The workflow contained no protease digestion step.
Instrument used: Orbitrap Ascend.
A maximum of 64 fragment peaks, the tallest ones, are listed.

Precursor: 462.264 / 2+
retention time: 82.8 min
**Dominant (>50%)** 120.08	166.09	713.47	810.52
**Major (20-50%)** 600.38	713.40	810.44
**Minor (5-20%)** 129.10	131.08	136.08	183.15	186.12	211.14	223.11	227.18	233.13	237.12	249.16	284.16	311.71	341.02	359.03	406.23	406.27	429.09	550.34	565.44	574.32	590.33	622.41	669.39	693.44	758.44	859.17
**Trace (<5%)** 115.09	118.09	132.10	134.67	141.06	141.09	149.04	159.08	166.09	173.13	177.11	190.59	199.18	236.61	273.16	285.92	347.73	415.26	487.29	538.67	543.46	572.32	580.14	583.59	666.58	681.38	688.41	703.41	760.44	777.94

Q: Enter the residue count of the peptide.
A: Residues: 9.

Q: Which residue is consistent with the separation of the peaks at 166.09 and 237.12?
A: For a gap of 71.03, the match is alanine (A), with residue mass 71.04.

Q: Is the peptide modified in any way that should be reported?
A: No, there is none to report.

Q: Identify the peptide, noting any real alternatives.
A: {"GKSTLLSAF": "98%"}

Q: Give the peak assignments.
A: 120.08: imm. F; 166.09: y1; 186.12: b2; 237.12: y2; 273.16: b3; 415.26: int(STLL); 487.29: b5; 669.39: b7-H2O; 758.44: b8

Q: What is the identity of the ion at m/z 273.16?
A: The ion b3 accounts for m/z 273.16: the first 3 residues (GKS), charge 1+.